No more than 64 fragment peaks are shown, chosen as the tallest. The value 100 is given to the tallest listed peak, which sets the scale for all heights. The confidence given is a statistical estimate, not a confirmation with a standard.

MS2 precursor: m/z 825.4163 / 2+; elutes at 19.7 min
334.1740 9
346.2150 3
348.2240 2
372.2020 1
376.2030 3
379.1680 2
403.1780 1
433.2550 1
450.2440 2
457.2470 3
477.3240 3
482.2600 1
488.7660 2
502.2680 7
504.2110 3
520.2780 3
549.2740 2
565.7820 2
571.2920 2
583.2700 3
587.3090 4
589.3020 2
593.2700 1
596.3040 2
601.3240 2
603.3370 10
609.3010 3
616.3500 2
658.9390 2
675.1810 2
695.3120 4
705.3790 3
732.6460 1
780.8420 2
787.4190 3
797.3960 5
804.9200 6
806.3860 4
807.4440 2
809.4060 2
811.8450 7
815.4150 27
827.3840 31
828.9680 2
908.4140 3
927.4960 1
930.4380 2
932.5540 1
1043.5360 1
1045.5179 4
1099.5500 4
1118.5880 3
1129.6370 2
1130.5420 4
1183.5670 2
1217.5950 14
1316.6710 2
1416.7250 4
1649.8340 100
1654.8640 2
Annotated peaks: y4 (603.3370), y6 +PD (815.4150), y7 +D (930.4380), y8 +L (1043.5360), y9 +S (1130.5420), y9^2 (565.7820), y10 +S (1217.5950), y10^2 (609.3010), y11 +V (1316.6710), b3 +SFV (334.1740), b5 +VS (520.2780), y6-H2O (797.3960), b5-H2O (502.2680), b6-H2O (589.3020), p (1649.8340), internal FVV (346.2150)
Leading candidate: SFVVSSLDPDHKYR
Match probability: 99%
Elemental formula: C74H112N20O23; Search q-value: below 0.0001; Organism: Homo sapiens; Neutral mass: 1648.818 Da; Residues whose order the peaks leave open: S1-V3, P9-D10, H11-R14

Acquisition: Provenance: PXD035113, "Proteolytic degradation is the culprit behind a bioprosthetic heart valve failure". Sample organism: Homo sapiens. Cleavage enzyme: trypsin. What were the spectra measured on? maXis.